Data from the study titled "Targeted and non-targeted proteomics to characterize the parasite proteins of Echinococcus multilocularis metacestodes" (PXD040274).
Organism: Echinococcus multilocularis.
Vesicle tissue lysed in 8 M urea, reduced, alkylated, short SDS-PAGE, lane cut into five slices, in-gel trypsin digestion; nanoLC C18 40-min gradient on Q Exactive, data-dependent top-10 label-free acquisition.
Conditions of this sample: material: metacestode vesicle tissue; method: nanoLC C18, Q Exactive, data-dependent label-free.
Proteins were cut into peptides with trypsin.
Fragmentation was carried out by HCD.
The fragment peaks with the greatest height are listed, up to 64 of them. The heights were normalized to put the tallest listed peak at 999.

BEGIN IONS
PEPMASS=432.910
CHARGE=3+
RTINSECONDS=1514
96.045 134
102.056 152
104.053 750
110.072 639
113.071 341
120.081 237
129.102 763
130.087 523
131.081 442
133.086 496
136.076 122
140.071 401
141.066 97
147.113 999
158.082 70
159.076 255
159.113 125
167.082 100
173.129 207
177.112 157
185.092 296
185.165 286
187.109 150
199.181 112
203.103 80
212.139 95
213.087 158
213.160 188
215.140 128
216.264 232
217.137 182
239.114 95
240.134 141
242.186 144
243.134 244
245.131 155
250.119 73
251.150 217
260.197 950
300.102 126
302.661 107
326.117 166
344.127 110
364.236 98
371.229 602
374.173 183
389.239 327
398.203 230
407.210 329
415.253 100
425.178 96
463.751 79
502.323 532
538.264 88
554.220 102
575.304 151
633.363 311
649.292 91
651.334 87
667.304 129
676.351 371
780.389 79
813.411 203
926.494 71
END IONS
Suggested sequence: GTVLLHTADELK, 0.99
Mods: none
Molecular formula: C57H97N15O19
Bond coverage: 8 of 11
Explained peaks: 102.056 -> E immonium | 110.072 -> H immonium | 129.102 -> y1-H2O | 130.087 -> y1-NH3 | 131.081 -> a2 | 141.066 -> b2-H2O | 147.113 -> y1 | 159.076 -> b2 | 185.165 -> VL-CO internal | 213.160 -> VL internal | 215.140 -> EL-CO internal | 239.114 -> HT internal | 240.134 -> b3-H2O | 242.186 -> y2-H2O | 243.134 -> EL internal | 251.150 -> LH internal | 260.197 -> y2 | 364.236 -> LLH internal | 371.229 -> b4 | 389.239 -> y3 | 398.203 -> y7-H2O++ | 407.210 -> y7++ | 425.178 -> HTAD internal | 463.751 -> y8++ | 575.304 -> y5 | 676.351 -> y6 | 813.411 -> y7 | 926.494 -> y8